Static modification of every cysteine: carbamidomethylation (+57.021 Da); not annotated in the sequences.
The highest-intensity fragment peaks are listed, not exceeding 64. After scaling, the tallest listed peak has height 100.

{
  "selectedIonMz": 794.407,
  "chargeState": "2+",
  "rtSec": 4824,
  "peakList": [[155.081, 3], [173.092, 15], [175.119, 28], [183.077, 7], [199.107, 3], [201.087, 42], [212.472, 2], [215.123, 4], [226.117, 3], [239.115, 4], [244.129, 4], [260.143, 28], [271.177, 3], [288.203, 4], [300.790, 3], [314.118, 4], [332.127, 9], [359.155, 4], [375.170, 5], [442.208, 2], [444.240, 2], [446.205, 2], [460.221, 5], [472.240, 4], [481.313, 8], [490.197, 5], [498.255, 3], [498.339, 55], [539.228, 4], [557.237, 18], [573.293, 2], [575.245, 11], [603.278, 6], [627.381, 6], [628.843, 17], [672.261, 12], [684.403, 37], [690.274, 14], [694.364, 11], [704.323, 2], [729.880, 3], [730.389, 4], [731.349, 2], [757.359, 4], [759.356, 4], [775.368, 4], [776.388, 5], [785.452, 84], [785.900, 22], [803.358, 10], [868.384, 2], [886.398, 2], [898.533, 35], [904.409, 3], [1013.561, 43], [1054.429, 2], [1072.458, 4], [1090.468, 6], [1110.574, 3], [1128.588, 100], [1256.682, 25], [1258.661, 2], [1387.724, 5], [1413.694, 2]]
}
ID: EAMKDDITGEPLIR, 99%
PTMs: none
Chemical formula: C67H114N18O24S
Calculated mass: 1586.7974 Da
Intensity explained: 91%
Bonds covered: 12 of 13
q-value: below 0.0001
Precursor neutral mass: 1586.799 Da
Residues whose order the peaks leave open: P11-L12
Fragment assignments: a2 173.092, y1 175.119, b2-H2O 183.077, b2 201.087, internal-KD 244.129, internal-MK 260.143, y2-NH3 271.177, y2 288.203, b3-H2O 314.118, b3 332.127, internal-KDD 359.155, internal-MKD 375.170, b4-H2O 442.208, internal-AMKD 446.205, b4 460.221, internal-KDDI 472.240, y4-NH3 481.313, internal-MKDD 490.197, y4 498.339, b5-H2O 557.237, b5 575.245, y5 627.381, y11^2 628.843, b6-H2O 672.261, y6 684.403, b6 690.274, y12^2 694.364, y13^2 729.880, a7 775.368, y7 785.452, p-NH3^2 785.900, b7 803.358, b8-H2O 886.398, y8 898.533, b8 904.409, y9 1013.561, b10-H2O 1072.458, b10 1090.468, y10-H2O 1110.574, y10 1128.588, y11 1256.682, y12 1387.724, b13 1413.694

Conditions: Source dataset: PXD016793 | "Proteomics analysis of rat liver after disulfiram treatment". Biological source: Rattus norvegicus. The digest was prepared with trypsin. Acquisition: HCD on Q Exactive.